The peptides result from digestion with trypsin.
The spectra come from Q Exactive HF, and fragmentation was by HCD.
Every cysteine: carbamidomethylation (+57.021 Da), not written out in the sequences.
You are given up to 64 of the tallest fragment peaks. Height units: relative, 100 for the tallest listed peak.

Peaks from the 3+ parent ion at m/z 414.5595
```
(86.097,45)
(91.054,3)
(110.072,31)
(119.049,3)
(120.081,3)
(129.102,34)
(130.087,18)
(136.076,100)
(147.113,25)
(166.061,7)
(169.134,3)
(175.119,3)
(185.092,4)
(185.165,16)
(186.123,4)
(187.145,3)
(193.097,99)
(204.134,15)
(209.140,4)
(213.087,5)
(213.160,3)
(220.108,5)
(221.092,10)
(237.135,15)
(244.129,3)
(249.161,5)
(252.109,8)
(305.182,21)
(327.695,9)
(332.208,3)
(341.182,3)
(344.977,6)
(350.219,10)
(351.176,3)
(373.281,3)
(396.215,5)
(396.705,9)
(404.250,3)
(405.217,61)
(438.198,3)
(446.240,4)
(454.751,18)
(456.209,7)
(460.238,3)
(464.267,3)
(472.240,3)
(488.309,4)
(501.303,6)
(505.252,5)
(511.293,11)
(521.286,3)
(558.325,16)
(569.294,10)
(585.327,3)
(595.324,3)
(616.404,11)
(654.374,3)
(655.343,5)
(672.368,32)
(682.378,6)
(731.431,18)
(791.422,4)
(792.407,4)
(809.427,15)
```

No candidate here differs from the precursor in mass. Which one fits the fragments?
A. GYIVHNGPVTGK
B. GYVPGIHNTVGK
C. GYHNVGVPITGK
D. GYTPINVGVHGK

Option: A; peptide: GYIVHNGPVTGK. Tally of matched b and y ions: 12 for A, 6 for B, 5 for C and 4 for D.

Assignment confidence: almost certain, 99%
Identified fragments:
- 147.113: y(1) +K
- 204.134: y(2) +G
- 305.182: y(3) +T
- 404.250: y(4) +V
- 501.303: y(5) +P
- 558.325: y(6) +G
- 672.368: y(7) +N
- 809.427: y(8) +H
- 405.217: y(8)²⁺
- 454.751: y(9)²⁺ +V
- 511.293: y(10)²⁺ +I
- 221.092: b(2) +GY
- 129.102: y(1)-H2O
- 130.087: y(1)-NH3
- 186.123: y(2)-H2O
- 655.343: y(7)-NH3
- 791.422: y(8)-H2O
- 792.407: y(8)-NH3
- 396.215: y(8)-H2O²⁺
- 396.705: y(8)-NH3²⁺
- 446.240: y(9)-NH3²⁺
- 460.238: b(9)-H2O²⁺
- 193.097: a(2)
- 185.165: internal IV-CO
- 209.140: internal VH-CO
- 213.160: internal IV
- 237.135: internal VH
- 252.109: internal HN
- 350.219: internal IVH
- 351.176: internal VHN
- 86.097: imm L/I
- 110.072: imm H
- 136.076: imm Y